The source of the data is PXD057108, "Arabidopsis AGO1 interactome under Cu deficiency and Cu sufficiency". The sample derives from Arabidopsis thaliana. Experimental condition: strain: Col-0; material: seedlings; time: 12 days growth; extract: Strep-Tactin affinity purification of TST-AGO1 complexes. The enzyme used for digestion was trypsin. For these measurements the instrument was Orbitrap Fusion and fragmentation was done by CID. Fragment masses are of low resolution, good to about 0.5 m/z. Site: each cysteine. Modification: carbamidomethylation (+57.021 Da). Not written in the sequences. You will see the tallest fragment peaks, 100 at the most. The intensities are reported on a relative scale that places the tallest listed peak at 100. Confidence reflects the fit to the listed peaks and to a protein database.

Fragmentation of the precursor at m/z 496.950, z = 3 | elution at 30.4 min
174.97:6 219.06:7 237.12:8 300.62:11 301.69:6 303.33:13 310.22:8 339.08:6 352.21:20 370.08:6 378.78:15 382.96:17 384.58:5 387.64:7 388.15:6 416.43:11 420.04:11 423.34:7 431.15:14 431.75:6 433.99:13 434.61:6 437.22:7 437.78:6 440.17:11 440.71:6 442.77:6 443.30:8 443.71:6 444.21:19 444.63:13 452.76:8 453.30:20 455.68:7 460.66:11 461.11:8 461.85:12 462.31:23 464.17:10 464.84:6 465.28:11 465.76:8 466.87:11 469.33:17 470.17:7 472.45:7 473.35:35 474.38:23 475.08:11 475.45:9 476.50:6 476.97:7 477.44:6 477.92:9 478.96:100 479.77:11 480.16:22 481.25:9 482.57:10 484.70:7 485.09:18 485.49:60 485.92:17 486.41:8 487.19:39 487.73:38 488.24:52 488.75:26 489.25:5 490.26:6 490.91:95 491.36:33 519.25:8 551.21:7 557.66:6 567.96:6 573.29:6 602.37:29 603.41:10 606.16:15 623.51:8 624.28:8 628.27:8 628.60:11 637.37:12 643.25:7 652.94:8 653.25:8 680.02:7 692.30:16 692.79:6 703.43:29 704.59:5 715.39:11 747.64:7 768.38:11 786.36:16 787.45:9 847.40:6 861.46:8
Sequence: VRAVAMSATEGLKR
Posterior probability: 99%
Calculated mass: 1487.8242 Da | Intensity explained: 22% | Backbone bonds with an ion: 7 of 13 | Taxon: Arabidopsis thaliana | Observed mass: 1487.828 Da
Assignments:
303.33  y2
310.22  b3-NH3
416.43  y3
444.21  b9^2
473.35  y4
490.91  precursor-H2O^3
602.37  y5
603.41  y5 13C
628.27  b6
703.43  y6
704.59  y6 13C
715.39  b7
786.36  b8
787.45  b8 13C
861.46  y8